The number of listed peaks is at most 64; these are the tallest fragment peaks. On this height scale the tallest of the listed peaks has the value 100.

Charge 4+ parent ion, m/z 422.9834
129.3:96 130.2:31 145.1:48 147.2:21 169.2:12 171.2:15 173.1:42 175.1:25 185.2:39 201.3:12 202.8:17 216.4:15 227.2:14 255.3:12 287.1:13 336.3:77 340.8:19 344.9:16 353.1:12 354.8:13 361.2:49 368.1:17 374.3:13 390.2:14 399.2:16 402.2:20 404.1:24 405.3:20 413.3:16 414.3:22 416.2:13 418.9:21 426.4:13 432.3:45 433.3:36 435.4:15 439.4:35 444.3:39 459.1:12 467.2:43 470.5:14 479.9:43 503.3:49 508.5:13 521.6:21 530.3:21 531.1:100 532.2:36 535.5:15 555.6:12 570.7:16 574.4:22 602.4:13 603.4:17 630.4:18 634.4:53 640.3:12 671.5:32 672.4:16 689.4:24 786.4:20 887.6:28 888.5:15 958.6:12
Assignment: RM(ox)GAVVTATDVRPATK
How sure: confident, 99%
Mass error: +0.3 ppm | Intensity explained: 35% | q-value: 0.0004 | Measured neutral mass: 1687.904 Da | Residues whose order the peaks leave open: R1-G3, V11-R12, P13-T15
Labelled peaks:
- a1, 129.3
- y1, 147.2
- y6^2+, 336.3
- b3, 361.2
- y4-17, 399.2
- y4, 416.2
- b4, 432.3
- y8^2+, 444.3
- y9^2+, 479.9
- y10^2+, 530.3
- a6, 602.4
- b6, 630.4
- y6, 671.5
- y6 13C, 672.4
- y7, 786.4
- y8, 887.6
- y8 13C, 888.5
- y9, 958.6

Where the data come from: Taxon: Methylorubrum extorquens PA1. Experimental condition: strain: PA1; material: bacterial cells; setting: in planta (Arabidopsis thaliana phyllosphere). Proteolytic enzyme: trypsin. Instrument and fragmentation method: Orbitrap Fusion, HCD. MS2 resolution: low (0.5 m/z tolerance).